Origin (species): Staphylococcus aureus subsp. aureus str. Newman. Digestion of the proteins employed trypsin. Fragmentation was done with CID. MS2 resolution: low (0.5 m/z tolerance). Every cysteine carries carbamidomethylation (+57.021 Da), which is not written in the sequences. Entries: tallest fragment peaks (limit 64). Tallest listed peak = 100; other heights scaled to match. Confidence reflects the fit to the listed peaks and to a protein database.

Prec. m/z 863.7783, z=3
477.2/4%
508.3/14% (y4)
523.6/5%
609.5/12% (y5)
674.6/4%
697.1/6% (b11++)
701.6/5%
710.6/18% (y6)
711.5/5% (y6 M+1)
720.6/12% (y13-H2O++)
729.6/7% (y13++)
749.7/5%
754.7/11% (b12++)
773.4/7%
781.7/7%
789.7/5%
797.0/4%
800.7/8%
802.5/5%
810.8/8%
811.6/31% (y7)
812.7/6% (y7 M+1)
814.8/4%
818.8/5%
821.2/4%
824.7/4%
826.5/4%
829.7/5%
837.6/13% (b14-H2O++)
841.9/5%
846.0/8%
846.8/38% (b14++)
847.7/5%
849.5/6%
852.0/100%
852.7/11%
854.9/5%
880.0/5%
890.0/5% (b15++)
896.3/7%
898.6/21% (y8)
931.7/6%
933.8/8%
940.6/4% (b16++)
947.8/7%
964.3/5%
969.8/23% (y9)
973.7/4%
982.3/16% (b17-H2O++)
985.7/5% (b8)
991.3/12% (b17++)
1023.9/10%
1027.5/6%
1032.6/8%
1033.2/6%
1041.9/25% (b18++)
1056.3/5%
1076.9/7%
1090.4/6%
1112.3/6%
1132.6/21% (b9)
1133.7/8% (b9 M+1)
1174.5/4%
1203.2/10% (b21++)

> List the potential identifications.
TQQTFEHIFPYDIASTTTPLLR[Label:13C(6)15N(4)]
Certainty: 99%

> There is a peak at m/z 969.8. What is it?
What appears at m/z 969.8 is y9, namely the last 9 residues (ASTTTPLLR), charge 1+.

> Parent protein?
phosphoglycerate mutase (2,3-diphosphoglycerate-dependent) (NWMN_0367, A0A0H3K6X8), residues 63 to 84.